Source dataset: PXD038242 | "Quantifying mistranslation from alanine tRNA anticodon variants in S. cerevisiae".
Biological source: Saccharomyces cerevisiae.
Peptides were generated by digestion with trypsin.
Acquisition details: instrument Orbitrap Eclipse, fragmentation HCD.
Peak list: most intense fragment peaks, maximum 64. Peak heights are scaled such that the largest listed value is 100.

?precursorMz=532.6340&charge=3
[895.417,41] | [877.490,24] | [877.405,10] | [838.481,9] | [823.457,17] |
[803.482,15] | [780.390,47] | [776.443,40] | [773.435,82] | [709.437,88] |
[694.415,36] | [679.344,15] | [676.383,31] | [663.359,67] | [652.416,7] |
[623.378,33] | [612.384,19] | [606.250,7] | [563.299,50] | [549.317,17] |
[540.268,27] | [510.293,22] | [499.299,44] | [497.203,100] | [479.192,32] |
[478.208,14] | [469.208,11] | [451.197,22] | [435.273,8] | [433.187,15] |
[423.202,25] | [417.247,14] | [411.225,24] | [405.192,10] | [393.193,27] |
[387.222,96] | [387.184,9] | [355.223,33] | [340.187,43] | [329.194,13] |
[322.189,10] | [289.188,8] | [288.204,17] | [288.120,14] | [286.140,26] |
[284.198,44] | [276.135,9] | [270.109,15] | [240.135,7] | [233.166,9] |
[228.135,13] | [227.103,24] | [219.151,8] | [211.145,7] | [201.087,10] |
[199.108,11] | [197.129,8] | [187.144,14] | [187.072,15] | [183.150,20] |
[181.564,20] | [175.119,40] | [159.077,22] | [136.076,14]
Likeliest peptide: LK[Acetyl]PELAEPLK[Acetyl]AM[Oxidation]R
Posterior probability: 70%
Precursor neutral mass: 1594.880 Da
Explained peaks:
mz,ion
175.119,y1
393.193,y3
563.299,y4
676.383,y5
773.435,y6
387.222,y6²⁺
284.198,b2
510.293,b4
623.378,b5
694.415,b6
823.457,b7
329.194,y3-CH4SO
499.299,y4-CH4SO
612.384,y5-CH4SO
709.437,y6-CH4SO
355.223,y6-CH4SO²⁺
838.481,y7-CH4SO
340.187,internal PEL
411.225,internal PELA
540.268,internal PELAE